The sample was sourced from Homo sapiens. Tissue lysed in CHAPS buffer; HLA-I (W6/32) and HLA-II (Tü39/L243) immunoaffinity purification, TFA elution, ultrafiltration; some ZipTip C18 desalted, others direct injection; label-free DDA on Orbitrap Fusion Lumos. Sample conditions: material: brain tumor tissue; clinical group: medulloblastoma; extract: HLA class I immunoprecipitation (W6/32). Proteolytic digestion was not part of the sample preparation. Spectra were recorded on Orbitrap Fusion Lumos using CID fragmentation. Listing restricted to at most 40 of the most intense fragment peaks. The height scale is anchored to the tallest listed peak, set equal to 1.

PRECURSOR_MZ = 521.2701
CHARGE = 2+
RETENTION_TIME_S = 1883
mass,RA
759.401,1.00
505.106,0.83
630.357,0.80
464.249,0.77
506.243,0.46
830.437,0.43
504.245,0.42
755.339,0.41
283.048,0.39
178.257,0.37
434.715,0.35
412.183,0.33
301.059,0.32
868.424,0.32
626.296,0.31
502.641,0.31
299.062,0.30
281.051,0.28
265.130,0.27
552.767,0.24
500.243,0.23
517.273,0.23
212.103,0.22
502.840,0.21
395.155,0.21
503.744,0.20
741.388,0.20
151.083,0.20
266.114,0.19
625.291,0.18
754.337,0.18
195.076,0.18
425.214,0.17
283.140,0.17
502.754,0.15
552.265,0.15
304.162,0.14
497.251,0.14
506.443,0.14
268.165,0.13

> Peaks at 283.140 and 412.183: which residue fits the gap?
The two peaks differ by 129.043; this matches glutamate (E), residue mass 129.043.

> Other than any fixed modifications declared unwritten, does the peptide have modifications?
No reportable modification.

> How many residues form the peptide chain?
Residue count: 9.

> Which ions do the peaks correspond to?
* 304.16 = y2+
* 517.27 = y4+
* 630.36 = y5+
* 759.40 = y6+
* 830.44 = y7+
* 464.25 = y8++
* 212.10 = b2+
* 283.14 = b3+
* 412.18 = b4+
* 500.24 = y4-NH3+
* 741.39 = y6-H2O+
* 195.08 = b2-NH3+
* 265.13 = b3-H2O+
* 266.11 = b3-NH3+
* 395.16 = b4-NH3+

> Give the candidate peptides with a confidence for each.
NPAEINVER
Match probability: 99%

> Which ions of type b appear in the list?
b2, b3 and b4.

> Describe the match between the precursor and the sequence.
Compared with the calculated m/z (521.2698), the error amounts to +0.6 ppm.

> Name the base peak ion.
That peak, m/z 759.401, is y6+: the last 6 residues (EINVER), charge 1+.

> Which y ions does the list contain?
y2, y4, y5, y6, y7 and y8.